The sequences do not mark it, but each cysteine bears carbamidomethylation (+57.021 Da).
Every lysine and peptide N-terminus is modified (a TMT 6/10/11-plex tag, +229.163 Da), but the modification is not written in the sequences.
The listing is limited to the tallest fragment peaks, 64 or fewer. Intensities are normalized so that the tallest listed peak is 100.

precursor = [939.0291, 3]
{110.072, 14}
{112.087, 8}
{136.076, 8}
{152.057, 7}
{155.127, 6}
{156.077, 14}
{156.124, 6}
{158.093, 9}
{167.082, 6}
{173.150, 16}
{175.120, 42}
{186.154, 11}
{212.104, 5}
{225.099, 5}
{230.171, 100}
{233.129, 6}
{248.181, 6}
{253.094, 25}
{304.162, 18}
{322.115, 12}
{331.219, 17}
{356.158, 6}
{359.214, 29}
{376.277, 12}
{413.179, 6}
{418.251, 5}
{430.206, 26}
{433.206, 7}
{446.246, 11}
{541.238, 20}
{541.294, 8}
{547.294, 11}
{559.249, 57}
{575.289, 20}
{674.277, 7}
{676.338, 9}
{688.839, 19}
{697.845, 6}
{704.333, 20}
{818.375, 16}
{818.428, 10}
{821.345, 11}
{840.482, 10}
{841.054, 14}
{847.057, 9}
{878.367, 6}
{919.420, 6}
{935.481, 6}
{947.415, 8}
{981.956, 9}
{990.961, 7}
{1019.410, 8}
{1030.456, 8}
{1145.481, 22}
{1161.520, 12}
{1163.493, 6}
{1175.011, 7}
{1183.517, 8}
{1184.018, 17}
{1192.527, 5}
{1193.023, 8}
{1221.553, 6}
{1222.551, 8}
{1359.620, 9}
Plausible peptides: {"ESEENET(+79.97)DKS(+79.97)EFDEGS(+79.97)ER": 0.99}
PTMs: phosphorylation on T7, phosphorylation on S10 and phosphorylation on S16
Chemical formula: C99[13C]8H168N25[15N]2O55P3
Theoretical neutral mass: 2814.0601 Da
Precursor error: +1.9 ppm
Source protein: 17S U2 SnRNP complex component HTATSF1 (Htatsf1, Q8BGC0)
Protein positions: 589-606
Taxon: Mus musculus
Observed mass: 2814.065 Da
Residues the ladder does not order: T7-S16
Peak labels:
175.120,y1
304.162,y2
359.214,b1
446.246,b2
575.289,b3
704.333,b4
818.375,b5
947.415,b6
158.093,y1-NH3
430.206,y4-H3PO4
559.249,y5-H3PO4
674.277,y6-H3PO4
821.345,y7-H3PO4
1030.456,b7-H3PO4
1145.481,b8-H3PO4
331.219,a1
418.251,a2
547.294,a3
676.338,a4
919.420,a6
112.087,immonium R-NH3
230.171,cleaved tag

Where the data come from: The origin of the sample is Mus musculus. Experimental condition: strain: C57BL/6J; material: pancreatic islets.